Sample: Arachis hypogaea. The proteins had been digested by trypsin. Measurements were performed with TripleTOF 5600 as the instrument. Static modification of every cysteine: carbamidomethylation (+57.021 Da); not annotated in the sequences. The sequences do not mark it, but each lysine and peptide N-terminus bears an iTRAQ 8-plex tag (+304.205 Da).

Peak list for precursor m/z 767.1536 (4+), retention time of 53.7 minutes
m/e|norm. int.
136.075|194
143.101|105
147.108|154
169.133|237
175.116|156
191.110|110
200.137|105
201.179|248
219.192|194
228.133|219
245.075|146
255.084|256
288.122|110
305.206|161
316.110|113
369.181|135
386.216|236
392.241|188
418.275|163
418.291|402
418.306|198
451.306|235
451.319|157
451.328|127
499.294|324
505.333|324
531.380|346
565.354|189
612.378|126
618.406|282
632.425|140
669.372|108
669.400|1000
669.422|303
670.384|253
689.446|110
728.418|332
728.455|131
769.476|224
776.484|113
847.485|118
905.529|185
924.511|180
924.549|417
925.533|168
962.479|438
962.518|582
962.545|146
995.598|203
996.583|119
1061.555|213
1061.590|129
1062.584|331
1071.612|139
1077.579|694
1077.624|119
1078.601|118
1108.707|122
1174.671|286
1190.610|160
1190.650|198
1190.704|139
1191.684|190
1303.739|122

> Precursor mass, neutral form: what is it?
3064.585 Da. Working: subtract the proton mass 1.00728 from the m/z, then multiply by 4.

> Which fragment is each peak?
451.319 (y1 +K) | 565.354 (y2 +N) | 728.418 (y3 +Y) | 924.549 (y5 +PV) | 1071.612 (y6 +F) | 392.241 (b1 +S) | 505.333 (b2 +I) | 618.406 (b3 +L) | 847.485 (b5 +ND) | 962.518 (b6 +D) | 1061.590 (b7 +V) | 1174.671 (b8 +L) | 1303.739 (b9-H2O) | 288.122 (int ASE) | 136.075 (immonium Y)

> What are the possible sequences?
SILNDDVLFDEAASEAFPVYNK (0.99)

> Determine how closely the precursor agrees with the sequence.
We calculate m/z 767.1536, so the error is -0.1 ppm.